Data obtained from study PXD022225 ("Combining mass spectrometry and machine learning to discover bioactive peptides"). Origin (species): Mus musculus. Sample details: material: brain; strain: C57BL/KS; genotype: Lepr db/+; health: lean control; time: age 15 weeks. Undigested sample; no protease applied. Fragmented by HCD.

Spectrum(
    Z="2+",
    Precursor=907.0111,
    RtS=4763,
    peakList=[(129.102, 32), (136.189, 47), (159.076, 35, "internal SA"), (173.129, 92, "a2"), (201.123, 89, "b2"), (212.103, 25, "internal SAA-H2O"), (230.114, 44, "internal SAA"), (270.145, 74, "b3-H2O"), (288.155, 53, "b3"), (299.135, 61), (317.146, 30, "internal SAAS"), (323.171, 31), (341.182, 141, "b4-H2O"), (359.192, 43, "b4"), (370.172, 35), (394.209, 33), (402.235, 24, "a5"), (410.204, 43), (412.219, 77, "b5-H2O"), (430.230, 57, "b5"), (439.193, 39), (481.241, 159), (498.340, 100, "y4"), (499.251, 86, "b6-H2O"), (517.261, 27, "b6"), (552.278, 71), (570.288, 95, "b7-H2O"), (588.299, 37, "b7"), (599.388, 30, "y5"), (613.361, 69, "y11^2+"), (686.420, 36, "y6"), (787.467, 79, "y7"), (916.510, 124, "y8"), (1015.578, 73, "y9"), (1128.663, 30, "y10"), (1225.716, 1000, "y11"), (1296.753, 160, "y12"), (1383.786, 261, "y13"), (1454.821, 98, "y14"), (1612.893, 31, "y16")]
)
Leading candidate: SLSAASAPLVETSTPLRL
Confidence: 99%
PTMs: none; Formula: C79H137N21O27; Precursor error: +4.6 ppm; Observed mass: 1812.008 Da; Order taken from the database: S1-L2, P15-L18